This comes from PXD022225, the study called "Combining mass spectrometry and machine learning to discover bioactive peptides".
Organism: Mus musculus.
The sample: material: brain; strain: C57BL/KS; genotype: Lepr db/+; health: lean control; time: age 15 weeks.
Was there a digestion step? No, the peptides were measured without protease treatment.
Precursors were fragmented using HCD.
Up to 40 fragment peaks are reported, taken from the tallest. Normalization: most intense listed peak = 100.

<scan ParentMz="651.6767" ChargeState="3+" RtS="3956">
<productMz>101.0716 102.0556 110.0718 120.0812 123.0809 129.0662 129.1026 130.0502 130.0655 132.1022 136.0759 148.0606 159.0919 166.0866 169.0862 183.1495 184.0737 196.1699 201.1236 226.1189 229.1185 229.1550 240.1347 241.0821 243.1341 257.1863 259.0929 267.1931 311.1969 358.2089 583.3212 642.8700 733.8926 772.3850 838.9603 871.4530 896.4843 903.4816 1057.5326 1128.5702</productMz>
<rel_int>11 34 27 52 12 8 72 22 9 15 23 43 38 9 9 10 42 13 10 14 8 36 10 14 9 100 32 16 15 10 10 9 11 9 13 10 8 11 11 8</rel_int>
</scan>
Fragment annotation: 148.0606 [y1], 772.3850 [y6], 871.4530 [y7], 1057.5326 [y8], 1128.5702 [y9], 358.2089 [b3], 583.3212 [b5], 896.4843 [b8], 733.8926 [b12²⁺], 838.9603 [b14²⁺], 903.4816 [b15²⁺], 130.0502 [y1-H2O], 259.0929 [y2-H2O], 240.1347 [b2-NH3], 101.0716 [imm. Q], 102.0556 [imm. E], 159.0919 [imm. W]
Peptide: KQTPQLEAWVREPLEE, probability 0.99
Theoretical neutral mass: 1952.0003 Da; Precursor mass error: +4.1 ppm; Cleavages seen: 9 of 15; Measured neutral mass: 1952.008 Da; Order taken from the database: K1-T3, P4-Q5, L6-E7, R11-E12, P13-L14